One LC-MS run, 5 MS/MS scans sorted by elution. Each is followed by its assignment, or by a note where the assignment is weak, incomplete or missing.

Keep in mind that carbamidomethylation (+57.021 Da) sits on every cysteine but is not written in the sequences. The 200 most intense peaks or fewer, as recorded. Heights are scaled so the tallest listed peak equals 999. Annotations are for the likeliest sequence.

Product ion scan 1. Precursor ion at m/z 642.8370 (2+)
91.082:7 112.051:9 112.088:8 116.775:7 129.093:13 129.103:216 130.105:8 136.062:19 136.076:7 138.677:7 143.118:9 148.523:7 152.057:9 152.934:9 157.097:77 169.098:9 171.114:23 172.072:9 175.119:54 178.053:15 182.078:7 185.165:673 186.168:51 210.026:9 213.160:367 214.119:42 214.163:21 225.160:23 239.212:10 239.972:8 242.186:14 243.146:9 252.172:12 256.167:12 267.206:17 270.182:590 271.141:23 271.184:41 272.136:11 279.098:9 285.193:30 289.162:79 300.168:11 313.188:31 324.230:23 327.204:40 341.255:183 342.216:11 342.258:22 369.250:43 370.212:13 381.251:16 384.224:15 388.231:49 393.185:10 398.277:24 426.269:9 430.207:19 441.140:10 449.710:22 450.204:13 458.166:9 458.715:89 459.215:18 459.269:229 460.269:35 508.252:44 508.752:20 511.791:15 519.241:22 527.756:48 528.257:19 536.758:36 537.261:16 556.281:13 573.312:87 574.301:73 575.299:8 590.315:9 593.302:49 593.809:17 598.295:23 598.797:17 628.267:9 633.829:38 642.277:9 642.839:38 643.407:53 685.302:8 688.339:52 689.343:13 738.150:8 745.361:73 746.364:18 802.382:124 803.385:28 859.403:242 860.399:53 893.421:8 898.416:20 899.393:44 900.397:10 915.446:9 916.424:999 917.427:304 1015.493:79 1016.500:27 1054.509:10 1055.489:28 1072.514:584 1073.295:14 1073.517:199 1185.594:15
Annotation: no ion series assigned
Likeliest peptide: not identified
Measured neutral mass: 1283.659 Da

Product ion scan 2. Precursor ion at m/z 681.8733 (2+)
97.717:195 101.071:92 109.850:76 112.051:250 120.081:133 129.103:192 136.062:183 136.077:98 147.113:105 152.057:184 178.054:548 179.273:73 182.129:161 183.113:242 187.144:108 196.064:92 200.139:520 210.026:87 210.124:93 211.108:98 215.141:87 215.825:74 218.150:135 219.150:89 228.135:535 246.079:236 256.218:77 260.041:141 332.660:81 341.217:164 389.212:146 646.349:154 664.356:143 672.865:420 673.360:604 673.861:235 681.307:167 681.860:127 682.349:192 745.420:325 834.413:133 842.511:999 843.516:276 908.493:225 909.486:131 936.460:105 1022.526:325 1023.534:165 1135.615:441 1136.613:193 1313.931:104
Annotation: [(147.113, "y1"), (218.150, "y2"), (389.212, "y4"), (646.349, "y6"), (745.420, "y7"), (908.493, "y8"), (1022.526, "y9"), (1135.615, "y10"), (228.135, "b2"), (341.217, "b3"), (129.103, "y1-H2O"), (210.124, "b2-H2O"), (211.108, "b2-NH3"), (101.071, "a1"), (200.139, "a2"), (672.865, "precursor-H2O 2+"), (673.360, "precursor-NH3 2+"), (136.077, "Y immonium"), (673.861, "precursor-NH3 2+ isotope"), (1023.534, "y9 isotope"), (1136.613, "y10 isotope")]
Likeliest peptide: QVLNYVEKGNAK
Posterior probability: 0.99
Elemental formula: C60H99N17O19
Monoisotopic mass: 1361.7303 Da
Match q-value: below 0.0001
Measured neutral mass: 1361.732 Da

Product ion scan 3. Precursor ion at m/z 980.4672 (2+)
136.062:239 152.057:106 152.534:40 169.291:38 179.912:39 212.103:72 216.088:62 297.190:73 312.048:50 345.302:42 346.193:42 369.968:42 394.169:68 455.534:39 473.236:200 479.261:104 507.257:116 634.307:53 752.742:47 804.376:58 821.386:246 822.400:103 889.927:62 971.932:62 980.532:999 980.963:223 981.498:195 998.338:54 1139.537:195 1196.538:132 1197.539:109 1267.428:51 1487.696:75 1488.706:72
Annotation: [(473.236, "y4"), (821.386, "y7"), (1196.538, "y10"), (394.169, "b4"), (507.257, "b5"), (1139.537, "b10"), (1487.696, "b13"), (804.376, "y7-NH3"), (479.261, "a5"), (212.103, "int. PN"), (1197.539, "y10 isotope"), (1488.706, "b13 isotope")]
Likeliest peptide: [-17.0265]-QAPNIEKPYDPNHPDNK
Posterior probability: 0.90
Elemental formula: C86H126N24O29
Monoisotopic mass: 1958.9123 Da
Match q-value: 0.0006
Measured neutral mass: 1958.920 Da

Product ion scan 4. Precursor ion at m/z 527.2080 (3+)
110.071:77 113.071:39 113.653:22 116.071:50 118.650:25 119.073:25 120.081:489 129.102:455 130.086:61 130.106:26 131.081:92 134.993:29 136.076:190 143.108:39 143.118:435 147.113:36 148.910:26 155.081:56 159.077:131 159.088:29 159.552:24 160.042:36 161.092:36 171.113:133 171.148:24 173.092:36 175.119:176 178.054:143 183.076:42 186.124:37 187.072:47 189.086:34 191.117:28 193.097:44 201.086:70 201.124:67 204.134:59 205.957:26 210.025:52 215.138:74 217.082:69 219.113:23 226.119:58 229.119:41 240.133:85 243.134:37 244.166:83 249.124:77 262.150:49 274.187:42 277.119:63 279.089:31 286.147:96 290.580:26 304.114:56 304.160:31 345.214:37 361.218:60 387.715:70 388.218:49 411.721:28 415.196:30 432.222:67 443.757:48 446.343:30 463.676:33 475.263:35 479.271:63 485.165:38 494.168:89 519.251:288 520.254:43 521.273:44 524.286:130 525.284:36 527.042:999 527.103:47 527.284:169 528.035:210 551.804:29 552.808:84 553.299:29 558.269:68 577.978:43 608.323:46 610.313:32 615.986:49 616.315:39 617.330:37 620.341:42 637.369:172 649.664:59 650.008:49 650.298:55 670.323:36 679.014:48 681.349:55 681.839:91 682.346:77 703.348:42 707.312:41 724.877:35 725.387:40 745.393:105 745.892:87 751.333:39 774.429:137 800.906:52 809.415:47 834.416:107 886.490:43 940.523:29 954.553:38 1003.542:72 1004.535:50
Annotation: no ion series assigned
Likeliest peptide: none found
Measured neutral mass: 1578.602 Da

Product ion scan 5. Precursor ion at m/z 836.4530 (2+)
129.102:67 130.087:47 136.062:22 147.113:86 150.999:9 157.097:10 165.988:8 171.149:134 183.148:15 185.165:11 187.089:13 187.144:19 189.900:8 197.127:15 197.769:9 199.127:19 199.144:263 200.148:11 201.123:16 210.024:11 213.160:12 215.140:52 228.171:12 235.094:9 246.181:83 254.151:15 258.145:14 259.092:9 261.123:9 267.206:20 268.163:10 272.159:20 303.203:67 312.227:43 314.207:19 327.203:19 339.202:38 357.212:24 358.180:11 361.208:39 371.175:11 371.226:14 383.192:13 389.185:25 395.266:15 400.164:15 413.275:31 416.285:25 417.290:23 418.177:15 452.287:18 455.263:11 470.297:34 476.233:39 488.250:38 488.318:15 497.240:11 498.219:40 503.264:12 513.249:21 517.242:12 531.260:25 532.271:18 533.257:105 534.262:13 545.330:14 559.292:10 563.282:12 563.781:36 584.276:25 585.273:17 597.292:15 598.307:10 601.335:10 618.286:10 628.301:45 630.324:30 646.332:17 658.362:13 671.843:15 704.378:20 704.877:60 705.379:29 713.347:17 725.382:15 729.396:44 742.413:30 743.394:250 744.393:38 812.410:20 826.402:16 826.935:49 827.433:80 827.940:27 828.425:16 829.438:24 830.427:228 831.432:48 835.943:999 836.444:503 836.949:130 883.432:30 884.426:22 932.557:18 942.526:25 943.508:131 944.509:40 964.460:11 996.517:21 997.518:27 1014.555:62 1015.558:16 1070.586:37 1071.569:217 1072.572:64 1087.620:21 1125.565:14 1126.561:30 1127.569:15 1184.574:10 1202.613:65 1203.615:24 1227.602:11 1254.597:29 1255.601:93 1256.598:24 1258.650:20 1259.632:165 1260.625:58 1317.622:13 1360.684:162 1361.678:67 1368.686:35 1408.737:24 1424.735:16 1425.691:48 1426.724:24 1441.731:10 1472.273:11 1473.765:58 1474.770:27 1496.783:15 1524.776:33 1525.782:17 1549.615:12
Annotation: [(943.508, "y8"), (1071.569, "y9"), (1202.613, "y10"), (357.212, "b3"), (470.297, "b4"), (601.335, "b5"), (729.396, "b6"), (339.202, "b3-H2O"), (452.287, "b4-H2O"), (201.123, "a2"), (944.509, "y8 isotope"), (1072.572, "y9 isotope"), (1203.615, "y10 isotope")]
Likeliest peptide: VEKLMQAFWPGPIR
Posterior probability: 0.40
Also possible: something else [0.60]
Measured neutral mass: 1670.891 Da
Likely also present: RPNTDELGLEELGVK/2 at m/z 835.44, with y1 147.113, y2 246.181, y3 303.203, y4 416.285, y5 545.330, b5 584.276, b7 826.402, b8 883.432, b11 1254.597

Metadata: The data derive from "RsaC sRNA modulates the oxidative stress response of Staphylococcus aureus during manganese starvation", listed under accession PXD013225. The biological material was derived from Staphylococcus aureus. The study examines how the atypical small RNA RsaC of Staphylococcus aureus controls the oxidative stress response, manganese import and nutritional immunity. Label-free proteomics compared cytoplasmic proteins of tested strains grown for 6 h in BHI or in manganese-depleted (chelex-treated) BHI with or without added MnCl2. Conditions of this sample: material: cytoplasmic proteins; method: label-free nanoLC-MS/MS. For digestion, trypsin was used.